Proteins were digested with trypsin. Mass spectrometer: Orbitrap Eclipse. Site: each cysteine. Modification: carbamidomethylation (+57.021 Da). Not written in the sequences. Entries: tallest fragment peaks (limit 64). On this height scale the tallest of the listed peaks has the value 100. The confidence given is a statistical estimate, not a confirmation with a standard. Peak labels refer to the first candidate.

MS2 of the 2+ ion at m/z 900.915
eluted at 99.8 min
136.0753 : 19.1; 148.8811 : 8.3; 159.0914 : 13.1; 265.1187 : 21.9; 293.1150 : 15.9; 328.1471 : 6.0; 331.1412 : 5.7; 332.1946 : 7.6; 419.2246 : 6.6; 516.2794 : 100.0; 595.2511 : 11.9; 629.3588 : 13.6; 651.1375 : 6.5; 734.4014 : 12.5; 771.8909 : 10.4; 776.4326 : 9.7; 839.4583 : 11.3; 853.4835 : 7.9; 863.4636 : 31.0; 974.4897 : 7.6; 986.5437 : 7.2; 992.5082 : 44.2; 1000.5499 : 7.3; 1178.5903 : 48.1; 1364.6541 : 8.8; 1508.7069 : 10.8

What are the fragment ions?
332.1946 y3 +GQK, 419.2246 y4 +S, 516.2794 y5 +P, 629.3588 y6 +L, 776.4326 y7 +F, 863.4636 y8 +S, 992.5082 y9 +E, 1178.5903 y10 +W, 1364.6541 y11 +W, 1508.7069 y13 +SG, 293.1150 b2 +YE, 974.4897 y9-H2O, 265.1187 a2, 331.1412 internal-SGW, 136.0753 Y immonium, 159.0914 W immonium

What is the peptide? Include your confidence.
YESGWWESFLPSGQK
Estimated confidence: high